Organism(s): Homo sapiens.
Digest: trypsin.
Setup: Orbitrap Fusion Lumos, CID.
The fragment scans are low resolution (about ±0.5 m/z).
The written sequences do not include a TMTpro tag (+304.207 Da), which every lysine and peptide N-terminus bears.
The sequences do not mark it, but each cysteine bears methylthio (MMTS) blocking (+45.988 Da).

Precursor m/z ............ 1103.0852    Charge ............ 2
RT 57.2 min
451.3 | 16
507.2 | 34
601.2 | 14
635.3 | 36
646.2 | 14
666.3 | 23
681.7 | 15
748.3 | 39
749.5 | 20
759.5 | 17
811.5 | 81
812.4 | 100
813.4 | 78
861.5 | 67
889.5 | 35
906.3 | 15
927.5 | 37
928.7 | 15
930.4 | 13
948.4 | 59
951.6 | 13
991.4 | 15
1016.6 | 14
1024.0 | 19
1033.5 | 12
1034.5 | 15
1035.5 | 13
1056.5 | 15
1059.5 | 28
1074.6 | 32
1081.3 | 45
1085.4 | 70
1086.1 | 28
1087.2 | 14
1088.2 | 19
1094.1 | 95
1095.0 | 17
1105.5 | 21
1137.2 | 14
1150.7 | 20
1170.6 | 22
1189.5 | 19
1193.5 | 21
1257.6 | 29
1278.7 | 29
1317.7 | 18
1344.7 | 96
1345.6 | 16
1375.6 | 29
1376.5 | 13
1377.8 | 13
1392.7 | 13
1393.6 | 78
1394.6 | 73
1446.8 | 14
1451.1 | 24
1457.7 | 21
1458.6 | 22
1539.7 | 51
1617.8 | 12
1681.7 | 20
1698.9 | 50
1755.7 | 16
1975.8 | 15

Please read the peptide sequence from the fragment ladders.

Precursor at m/z 1103.0852 and 2+, hence neutral mass 2204.156 Da.

We read the y series from the C-terminus, starting from water plus a proton (19.018):
y1 451.3: +432.3 = K(+304.21)
y3 666.3: +215.0 = a mass that would fit N + T, or Q + S
y5 927.5: +261.2 = a mass that would fit F + N, or M(+15.99) + N
y6 1056.5: +129.0 = E
y7 1170.6: +114.1 = N
y8 1257.6: +87.0 = S
y9 1344.7: +87.1 = S
y10 1457.7: +113.0 = L/I
y12 1698.9: +241.2 = a mass that would fit L/I + Q
Spacing between the final y ion and MH+: 506.3 = a mass that would fit A + M, or D + S, or T + T, after taking off the terminal +304.21

b ladder, starting at 1.007 for a proton, read from the N-terminus:
b2 507.2: +506.2 = a mass that would fit A + M, or D + S, or T + T, after taking off the terminal +304.21
b3 635.3: +128.1 = Q
b4 748.3: +113.0 = L/I
b5 861.5: +113.2 = L/I
b6 948.4: +86.9 = S
b7 1035.5: +87.1 = S
b9 1278.7: +243.2 = a mass that would fit D + Q, or E + N, or G + W, or R + S
b10 1392.7: +114.0 = N
b11 1539.7: +147.0 = F
Last b ion to MH+ minus water: 647.5 = an unread stretch

So far the sequence reads [gap 506.2]QLLSSNENF[gap 215.0]K, with masses in place of the unread parts. Leu and Ile weigh the same, so both are written L.

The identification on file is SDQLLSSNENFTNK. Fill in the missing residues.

Gap 506.2 -> [+304.2071]-SD (506.266)
Gap 215.0 -> TN (215.091)
The whole peptide comes to 2204.157 Da, against 2204.156 measured.

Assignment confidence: secure, 99%
Ion assignments:
- y9, 1344.7
- prec-H2O(2+), 1094.1
- b5, 861.5
- b6, 948.4
- b11, 1539.7
- y12, 1698.9
- b4, 748.3
- y5, 927.5
- b3, 635.3
- b2, 507.2
- b10-NH3, 1375.6
- b9, 1278.7
- y8, 1257.6
- y3, 666.3
- y7, 1170.6
- y10+i, 1458.6
- y10, 1457.7
- b4+i, 749.5
- y1, 451.3
- y9+i, 1345.6
- y6, 1056.5
- y5+i, 928.7
- b7, 1035.5
- b10, 1392.7
- b10-NH3+i, 1376.5
- b6-H2O, 930.4